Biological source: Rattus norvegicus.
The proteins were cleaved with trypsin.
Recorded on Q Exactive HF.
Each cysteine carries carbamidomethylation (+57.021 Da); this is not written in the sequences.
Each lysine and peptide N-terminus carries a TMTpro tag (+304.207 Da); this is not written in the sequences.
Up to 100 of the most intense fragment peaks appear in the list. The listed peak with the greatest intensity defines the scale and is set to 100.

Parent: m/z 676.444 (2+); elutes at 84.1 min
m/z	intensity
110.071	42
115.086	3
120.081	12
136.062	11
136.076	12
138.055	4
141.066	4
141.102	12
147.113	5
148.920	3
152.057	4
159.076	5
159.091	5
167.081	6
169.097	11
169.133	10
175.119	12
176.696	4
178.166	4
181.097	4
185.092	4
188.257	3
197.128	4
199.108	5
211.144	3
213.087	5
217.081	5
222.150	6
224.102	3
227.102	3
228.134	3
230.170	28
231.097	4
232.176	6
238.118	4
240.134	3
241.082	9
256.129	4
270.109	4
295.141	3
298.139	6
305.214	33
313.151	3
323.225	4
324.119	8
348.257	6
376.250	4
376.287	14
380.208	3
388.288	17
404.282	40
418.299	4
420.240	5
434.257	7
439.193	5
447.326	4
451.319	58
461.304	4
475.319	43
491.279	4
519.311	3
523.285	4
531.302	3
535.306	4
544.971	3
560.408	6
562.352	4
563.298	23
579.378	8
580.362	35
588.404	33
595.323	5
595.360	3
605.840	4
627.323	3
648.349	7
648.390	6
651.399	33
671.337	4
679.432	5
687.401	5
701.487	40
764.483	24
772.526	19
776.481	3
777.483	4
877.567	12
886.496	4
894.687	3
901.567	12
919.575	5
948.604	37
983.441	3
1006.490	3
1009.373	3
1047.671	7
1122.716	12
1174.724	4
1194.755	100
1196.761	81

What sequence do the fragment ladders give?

Since the precursor at m/z 676.444 has charge 2+, its neutral mass is 1350.873 Da.

From the C-terminus, the y series, with water plus one proton (19.018) as its origin:
y1 451.319: +432.301 = K(+304.21)
y2 580.362: +129.043 = E
y3 651.399: +71.037 = A
y4 764.483: +113.084 = L/I
y5 877.567: +113.084 = L/I
y6 948.604: +71.037 = A
Remainder from the last y ion to MH+: 403.28 = V with the terminal +304.21

The b series is read from the N-terminus and starts from a proton (1.007):
b1 404.282: +403.275 = V with the terminal +304.21
b2 475.319: +71.037 = A
b3 588.404: +113.085 = L/I
b4 701.487: +113.083 = L/I
b5 772.526: +71.039 = A
b6 901.567: +129.041 = E
Whole peptide (MH+, less water) minus the last b ion: 432.30 = K(+304.21)

The matched peptide reads VAILAEK and has a calculated mass of 1350.873 Da. The ladders do not distinguish L from I.

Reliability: 99%
Annotated peaks: 305.21 tag ion, 376.29 a1, 404.28 b1, 447.33 a2, 451.32 y1, 475.32 b2, 560.41 a3, 562.35 y2-H2O, 580.36 y2, 588.40 b3, 651.40 y3, 701.49 b4, 764.48 y4, 772.53 b5, 877.57 y5, 901.57 b6, 948.60 y6